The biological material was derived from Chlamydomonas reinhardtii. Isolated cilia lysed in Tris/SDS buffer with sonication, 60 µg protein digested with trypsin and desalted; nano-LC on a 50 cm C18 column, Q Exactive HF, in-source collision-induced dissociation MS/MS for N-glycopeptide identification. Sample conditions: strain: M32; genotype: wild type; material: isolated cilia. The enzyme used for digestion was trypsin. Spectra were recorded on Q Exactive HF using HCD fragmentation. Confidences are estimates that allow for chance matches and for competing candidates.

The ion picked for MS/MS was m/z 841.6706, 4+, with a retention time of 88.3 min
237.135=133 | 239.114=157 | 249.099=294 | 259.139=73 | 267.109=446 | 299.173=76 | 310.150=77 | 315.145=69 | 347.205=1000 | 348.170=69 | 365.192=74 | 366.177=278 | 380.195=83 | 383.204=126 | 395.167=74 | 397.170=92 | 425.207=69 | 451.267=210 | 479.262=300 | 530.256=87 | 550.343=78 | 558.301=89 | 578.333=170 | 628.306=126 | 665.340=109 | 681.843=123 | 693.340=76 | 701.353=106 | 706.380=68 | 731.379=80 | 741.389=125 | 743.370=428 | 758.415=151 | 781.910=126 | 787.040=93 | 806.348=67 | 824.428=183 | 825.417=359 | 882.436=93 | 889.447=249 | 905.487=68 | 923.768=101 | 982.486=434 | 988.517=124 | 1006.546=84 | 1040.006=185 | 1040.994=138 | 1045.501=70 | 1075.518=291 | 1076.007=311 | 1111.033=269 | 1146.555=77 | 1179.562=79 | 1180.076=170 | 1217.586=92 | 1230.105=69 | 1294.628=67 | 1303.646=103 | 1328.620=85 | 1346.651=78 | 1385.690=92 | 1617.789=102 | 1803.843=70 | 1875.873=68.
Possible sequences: {"VIEHVQAQTHAADWQSTVQATYRPPSDATR": "near certain"}
Calculated monoisotopic mass: 3362.6392 Da | Backbone bonds with an ion: 15 of 29 | Protein match: Uncharacterized protein (CHLRE_02g095149v5, A0A2K3E1X6) | Location: 70-99 | Neutral mass: 3362.653 Da | Residues whose order the peaks leave open: V1-H4, Q6-Q8, Q19-R23, P24-D27, A28-R30
Fragment matches:
| m/z | ion |
|---|---|
| 347.205 | y3 |
| 743.370 | y7 |
| 681.843 | y12++ |
| 731.379 | y13++ |
| 781.910 | y14++ |
| 825.417 | y15++ |
| 889.447 | y16++ |
| 982.486 | y17++ |
| 1040.006 | y18++ |
| 1075.518 | y19++ |
| 1111.033 | y20++ |
| 1179.562 | y21++ |
| 479.262 | b4 |
| 578.333 | b5 |
| 905.487 | b8 |
| 259.139 | y2-NH3 |
| 628.306 | y6-H2O |
| 315.145 | y6-NH3++ |
| 882.436 | y8-NH3 |
| 1045.501 | y9-NH3 |
| 1146.555 | y10-NH3 |
| 1217.586 | y11-NH3 |
| 988.517 | b9-H2O |
| 451.267 | a4 |
| 237.135 | int. HV |
| 239.114 | int. TH |
| 249.099 | int. EH-H2O |
| 267.109 | int. EH |
| 299.173 | int. VQA |
| 310.150 | int. THA |
| 348.170 | int. EHV-H2O |
| 365.192 | int. HVQ |
| 366.177 | int. EHV |
| 380.195 | int. IEH |
| 395.167 | int. HAAD |
| 397.170 | int. PPSD |